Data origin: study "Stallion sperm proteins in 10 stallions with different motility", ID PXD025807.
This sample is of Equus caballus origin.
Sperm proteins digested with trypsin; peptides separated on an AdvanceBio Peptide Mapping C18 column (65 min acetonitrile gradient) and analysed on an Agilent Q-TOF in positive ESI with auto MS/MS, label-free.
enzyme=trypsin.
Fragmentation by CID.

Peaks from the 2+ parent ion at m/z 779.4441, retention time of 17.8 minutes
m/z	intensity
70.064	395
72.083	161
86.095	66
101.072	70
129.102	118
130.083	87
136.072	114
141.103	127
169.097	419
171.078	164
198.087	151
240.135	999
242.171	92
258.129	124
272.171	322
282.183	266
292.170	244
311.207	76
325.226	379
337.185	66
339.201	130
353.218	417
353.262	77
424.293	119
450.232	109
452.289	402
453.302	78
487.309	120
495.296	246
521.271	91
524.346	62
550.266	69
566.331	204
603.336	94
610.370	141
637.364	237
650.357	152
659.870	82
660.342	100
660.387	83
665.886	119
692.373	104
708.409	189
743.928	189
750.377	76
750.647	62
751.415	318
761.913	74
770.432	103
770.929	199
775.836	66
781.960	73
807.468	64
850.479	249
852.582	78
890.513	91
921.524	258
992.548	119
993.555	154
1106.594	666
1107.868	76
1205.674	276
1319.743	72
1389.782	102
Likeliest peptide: APLGRAVPGLPGAEPR 90%
Modified residues: none; Molecular formula: C69H116N22O19; Calculated mass: 1556.8787 Da; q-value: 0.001; Protein match: TATA box-binding protein-like 1 (TBPL1, A0A9L0S022); Protein positions: 69-84; Observed mass: 1556.874 Da
Ions assigned: 70.06 imm. P; 72.08 imm. V; 86.10 imm. L/I; 141.10 a2; 169.10 b2; 272.17 y2; 282.18 b3; 311.21 a4; 339.20 b4; 495.30 b5; 566.33 b6; 743.93 y15 2+; 770.43 parent-H2O 2+; 770.93 parent-NH3 2+; 992.55 y10; 1389.78 y14